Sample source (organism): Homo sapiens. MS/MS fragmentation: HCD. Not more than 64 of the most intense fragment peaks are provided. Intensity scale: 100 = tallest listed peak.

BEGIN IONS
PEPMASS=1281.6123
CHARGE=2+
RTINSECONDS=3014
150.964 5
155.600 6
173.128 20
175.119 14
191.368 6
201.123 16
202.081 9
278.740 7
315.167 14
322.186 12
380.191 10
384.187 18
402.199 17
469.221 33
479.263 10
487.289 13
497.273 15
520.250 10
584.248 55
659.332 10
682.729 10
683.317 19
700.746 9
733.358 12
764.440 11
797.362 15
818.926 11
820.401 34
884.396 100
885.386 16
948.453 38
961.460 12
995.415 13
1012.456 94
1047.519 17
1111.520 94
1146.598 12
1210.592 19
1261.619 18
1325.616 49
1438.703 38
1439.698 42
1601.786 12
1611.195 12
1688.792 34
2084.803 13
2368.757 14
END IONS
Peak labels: 175.119 y(1) | 322.186 y(2) | 469.221 y(3) | 584.248 y(4) | 683.317 y(5) | 797.362 y(6) | 884.396 y(7) | 1012.456 y(8) | 1111.520 y(9) | 1210.592 y(10) | 1325.616 y(11) | 1438.703 y(12) | 1601.786 y(13) | 1688.792 y(14) | 201.123 b(2) | 315.167 b(3) | 402.199 b(4) | 659.332 b(7) | 961.460 b(10) | 520.250 y(4)-CH4SO | 733.358 y(6)-CH4SO | 820.401 y(7)-CH4SO | 948.453 y(8)-CH4SO | 995.415 y(8)-NH3 | 1047.519 y(9)-CH4SO | 1146.598 y(10)-CH4SO | 1261.619 y(11)-CH4SO | 384.187 b(4)-H2O | 497.273 b(5)-H2O | 173.128 a(2) | 202.081 int. NS | 1439.698 y(12) isotope
Leading candidate: TVNSLGSSQSYLDVVQSNVDM(+15.99)FR
Conf.: 99%
Not ruled out: -
Mods: oxidation on M21
Calculated monoisotopic mass: 2561.2068 Da
Precursor mass error: +1.3 ppm
Matched intensity: 86%
Cleavages seen: 18 of 22
Source protein: Ubiquitin-conjugating enzyme E2 variant 3 (UEVLD, Q8IX04)
Organism: Homo sapiens
Precursor neutral mass: 2561.210 Da